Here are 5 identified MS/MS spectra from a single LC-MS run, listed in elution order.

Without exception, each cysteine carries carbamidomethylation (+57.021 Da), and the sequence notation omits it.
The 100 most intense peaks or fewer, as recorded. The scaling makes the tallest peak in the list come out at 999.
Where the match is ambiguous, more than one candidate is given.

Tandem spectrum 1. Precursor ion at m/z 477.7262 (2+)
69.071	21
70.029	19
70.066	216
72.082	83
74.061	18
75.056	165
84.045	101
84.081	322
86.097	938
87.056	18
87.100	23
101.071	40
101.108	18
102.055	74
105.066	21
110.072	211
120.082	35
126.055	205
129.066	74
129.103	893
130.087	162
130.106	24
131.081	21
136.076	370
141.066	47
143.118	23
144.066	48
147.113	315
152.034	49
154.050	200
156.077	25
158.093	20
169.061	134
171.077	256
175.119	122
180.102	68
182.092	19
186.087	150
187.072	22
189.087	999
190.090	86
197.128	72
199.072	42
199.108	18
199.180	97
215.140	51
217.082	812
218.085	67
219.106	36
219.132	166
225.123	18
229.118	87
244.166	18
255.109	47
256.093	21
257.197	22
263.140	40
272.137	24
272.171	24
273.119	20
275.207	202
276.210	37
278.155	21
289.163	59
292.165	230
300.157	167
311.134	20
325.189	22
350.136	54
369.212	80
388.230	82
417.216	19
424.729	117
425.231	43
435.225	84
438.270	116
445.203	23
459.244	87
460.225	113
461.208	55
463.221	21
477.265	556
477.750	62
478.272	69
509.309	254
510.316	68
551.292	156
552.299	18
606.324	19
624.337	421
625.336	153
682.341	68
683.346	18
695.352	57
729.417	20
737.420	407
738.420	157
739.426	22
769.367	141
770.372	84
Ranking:
1. GQSMYVNR | 90%
Explained intensity: 14% | Residues whose order the peaks leave open: G1-Q2
Peak assignments:
175.119 y_1
289.163 y_2
388.230 y_3
551.292 y_4
682.341 y_5
769.367 y_6
186.087 b_2
273.119 b_3
272.137 y_2-17
169.061 b_2-17
255.109 b_3-18
256.093 b_3-17
158.093 a_2
72.082 V immonium
84.045 Q-17 immonium
87.056 N immonium
101.071 Q immonium
136.076 Y immonium
552.299 y_4 iso1
683.346 y_5 iso1
770.372 y_6 iso1

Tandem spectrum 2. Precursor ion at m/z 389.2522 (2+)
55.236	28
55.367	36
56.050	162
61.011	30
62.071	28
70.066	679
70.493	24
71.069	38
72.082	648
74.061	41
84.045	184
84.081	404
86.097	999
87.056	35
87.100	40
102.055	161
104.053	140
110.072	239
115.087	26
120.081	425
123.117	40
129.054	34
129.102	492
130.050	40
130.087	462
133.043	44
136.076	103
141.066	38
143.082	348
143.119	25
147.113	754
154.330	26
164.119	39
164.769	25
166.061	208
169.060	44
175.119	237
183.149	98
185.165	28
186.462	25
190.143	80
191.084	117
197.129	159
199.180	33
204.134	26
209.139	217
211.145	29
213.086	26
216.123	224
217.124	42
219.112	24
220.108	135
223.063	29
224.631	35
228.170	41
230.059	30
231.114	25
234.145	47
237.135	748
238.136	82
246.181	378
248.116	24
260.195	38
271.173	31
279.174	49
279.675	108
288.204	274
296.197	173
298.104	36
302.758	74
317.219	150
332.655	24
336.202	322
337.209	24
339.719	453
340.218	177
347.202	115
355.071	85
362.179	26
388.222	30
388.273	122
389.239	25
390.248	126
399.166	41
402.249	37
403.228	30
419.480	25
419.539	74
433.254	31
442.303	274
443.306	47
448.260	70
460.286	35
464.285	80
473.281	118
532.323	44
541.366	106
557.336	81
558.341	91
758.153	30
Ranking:
1. VHVPVVK | 99%
Explained intensity: 51% | Residues whose order the peaks leave open: none
Peak assignments:
147.113 y_1
246.181 y_2
442.303 y_4
541.366 y_5
339.719 y_6^2
237.135 b_2
336.202 b_3
433.254 b_4
532.323 b_5
129.102 y_1-18
130.087 y_1-17
228.170 y_2-18
209.139 a_2
197.129 internal VP
296.197 internal VPV
70.066 P immonium
72.082 V immonium
84.081 K-17 immonium
110.072 H immonium
71.069 P immonium iso1
238.136 b_2 iso1
337.209 b_3 iso1
340.218 y_6^2 iso1
443.306 y_4 iso1

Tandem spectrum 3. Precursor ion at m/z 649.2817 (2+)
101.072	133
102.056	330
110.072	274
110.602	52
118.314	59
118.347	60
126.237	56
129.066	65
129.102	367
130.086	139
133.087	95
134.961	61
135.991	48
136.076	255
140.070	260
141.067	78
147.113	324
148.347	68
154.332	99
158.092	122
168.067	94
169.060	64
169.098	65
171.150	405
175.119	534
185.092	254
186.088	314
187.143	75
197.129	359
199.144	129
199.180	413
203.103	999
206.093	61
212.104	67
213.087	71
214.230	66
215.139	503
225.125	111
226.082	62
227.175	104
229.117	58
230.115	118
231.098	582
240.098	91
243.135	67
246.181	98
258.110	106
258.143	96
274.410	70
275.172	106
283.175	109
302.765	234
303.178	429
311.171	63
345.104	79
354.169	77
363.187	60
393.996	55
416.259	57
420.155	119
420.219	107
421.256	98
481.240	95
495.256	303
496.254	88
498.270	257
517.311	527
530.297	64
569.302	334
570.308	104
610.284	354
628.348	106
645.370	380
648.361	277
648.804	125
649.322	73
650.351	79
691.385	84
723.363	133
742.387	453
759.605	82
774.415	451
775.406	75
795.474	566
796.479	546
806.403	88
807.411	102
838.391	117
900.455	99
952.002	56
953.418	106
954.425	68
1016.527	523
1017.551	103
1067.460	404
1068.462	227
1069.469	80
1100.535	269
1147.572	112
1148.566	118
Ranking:
1. TENDDIDGYQK | 99%
Explained intensity: 28% | Residues whose order the peaks leave open: T1-E2, G8-Y9
Peak assignments:
147.113 y_1
275.172 y_2
495.256 y_4
610.284 y_5
723.363 y_6
838.391 y_7
953.418 y_8
1067.460 y_9
231.098 b_2
129.102 y_1-18
130.086 y_1-17
258.143 y_2-17
213.087 b_2-18
203.103 a_2
345.104 internal NDD
101.072 Q immonium
102.056 E immonium
136.076 Y immonium
954.425 y_8 iso1
1068.462 y_9 iso1
1069.469 y_9 iso2

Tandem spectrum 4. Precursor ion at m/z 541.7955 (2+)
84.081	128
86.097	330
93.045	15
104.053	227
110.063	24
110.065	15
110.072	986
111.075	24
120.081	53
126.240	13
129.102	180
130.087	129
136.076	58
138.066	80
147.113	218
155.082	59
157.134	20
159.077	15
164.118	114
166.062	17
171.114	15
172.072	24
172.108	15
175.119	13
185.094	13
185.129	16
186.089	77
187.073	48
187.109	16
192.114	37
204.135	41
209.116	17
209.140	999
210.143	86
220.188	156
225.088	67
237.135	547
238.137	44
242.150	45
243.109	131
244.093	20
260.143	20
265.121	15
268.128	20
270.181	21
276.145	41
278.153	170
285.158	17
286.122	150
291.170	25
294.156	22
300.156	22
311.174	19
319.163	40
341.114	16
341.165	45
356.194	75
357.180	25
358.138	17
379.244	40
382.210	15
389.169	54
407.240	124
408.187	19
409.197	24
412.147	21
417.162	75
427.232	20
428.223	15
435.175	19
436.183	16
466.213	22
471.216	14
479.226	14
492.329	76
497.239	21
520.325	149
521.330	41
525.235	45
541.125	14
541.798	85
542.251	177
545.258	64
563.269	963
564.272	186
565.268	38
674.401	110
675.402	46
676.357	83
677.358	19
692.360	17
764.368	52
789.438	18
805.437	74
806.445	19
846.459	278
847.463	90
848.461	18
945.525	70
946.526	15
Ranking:
1. HVGLIPGMMK | 99%
Explained intensity: 77% | Residues whose order the peaks leave open: none
Peak assignments:
147.113 y_1
278.153 y_2
409.197 y_3
466.213 y_4
563.269 y_5
676.357 y_6
789.438 y_7
846.459 y_8
945.525 y_9
237.135 b_2
294.156 b_3
407.240 b_4
520.325 b_5
674.401 b_7
805.437 b_8
129.102 y_1-18
130.087 y_1-17
260.143 y_2-18
276.145 b_3-18
209.140 a_2
379.244 a_4
492.329 a_5
541.798 p^2
155.082 internal PG
171.114 internal GL
270.181 internal VGL
286.122 internal PGM
417.162 internal PGMM
84.081 K-17 immonium
86.097 L/I immonium
104.053 M immonium
110.072 H immonium
111.075 H immonium iso1
210.143 a_2 iso1
238.137 b_2 iso1
521.330 b_5 iso1
564.272 y_5 iso1
675.402 b_7 iso1
677.358 y_6 iso1
806.445 b_8 iso1
847.463 y_8 iso1
848.461 y_8 iso2
946.526 y_9 iso1

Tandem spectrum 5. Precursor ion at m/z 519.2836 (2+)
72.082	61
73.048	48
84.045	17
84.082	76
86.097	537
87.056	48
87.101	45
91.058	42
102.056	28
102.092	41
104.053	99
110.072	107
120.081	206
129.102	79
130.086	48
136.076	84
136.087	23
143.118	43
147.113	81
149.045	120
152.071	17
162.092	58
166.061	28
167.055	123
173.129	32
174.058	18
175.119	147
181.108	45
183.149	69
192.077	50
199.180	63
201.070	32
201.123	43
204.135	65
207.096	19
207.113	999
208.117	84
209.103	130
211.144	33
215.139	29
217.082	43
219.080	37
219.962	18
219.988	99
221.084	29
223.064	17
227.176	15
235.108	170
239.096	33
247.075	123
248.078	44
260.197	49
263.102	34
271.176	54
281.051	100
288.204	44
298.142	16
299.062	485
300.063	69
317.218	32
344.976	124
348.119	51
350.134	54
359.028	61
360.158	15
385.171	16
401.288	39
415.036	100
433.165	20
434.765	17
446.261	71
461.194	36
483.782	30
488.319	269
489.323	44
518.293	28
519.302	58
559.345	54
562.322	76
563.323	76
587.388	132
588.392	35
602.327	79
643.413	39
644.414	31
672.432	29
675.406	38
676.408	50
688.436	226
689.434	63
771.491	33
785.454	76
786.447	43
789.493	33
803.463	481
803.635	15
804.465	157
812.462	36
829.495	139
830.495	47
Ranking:
1. SFDTVSIIR | 99%
Explained intensity: 49% | Residues whose order the peaks leave open: S1-F2
Peak assignments:
175.119 y_1
288.204 y_2
401.288 y_3
488.319 y_4
587.388 y_5
688.436 y_6
803.463 y_7
235.108 b_2
350.134 b_3
271.176 y_2-17
785.454 y_7-18
207.113 a_2
173.129 internal TV-28
199.180 internal II-28
201.123 internal TV
217.082 internal DT
227.176 internal II
263.102 internal FD
72.082 V immonium
86.097 L/I immonium
120.081 F immonium
87.101 L/I immonium iso1
208.117 a_2 iso1
489.323 y_4 iso1
588.392 y_5 iso1
689.434 y_6 iso1
804.465 y_7 iso1
Probable second peptide in the scan: MDIISGTLGK/2 at m/z 517.78, with y_1 147.113, y_2 204.135, b_2 247.075, y_3 317.218, b_3 360.158, y_6 562.322, y_7 675.406

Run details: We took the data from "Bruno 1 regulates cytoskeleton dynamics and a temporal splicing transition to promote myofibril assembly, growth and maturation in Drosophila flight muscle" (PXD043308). Species of origin: Drosophila melanogaster. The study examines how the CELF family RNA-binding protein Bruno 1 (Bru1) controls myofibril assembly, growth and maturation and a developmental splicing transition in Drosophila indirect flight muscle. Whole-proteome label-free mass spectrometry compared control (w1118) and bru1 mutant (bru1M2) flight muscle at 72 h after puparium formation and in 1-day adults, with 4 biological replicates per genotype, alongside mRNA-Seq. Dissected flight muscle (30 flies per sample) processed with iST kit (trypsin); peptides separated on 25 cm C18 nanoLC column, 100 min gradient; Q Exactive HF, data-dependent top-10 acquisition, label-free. Protease used: trypsin. Fragment spectra were generated by HCD and measured on Q Exactive HF.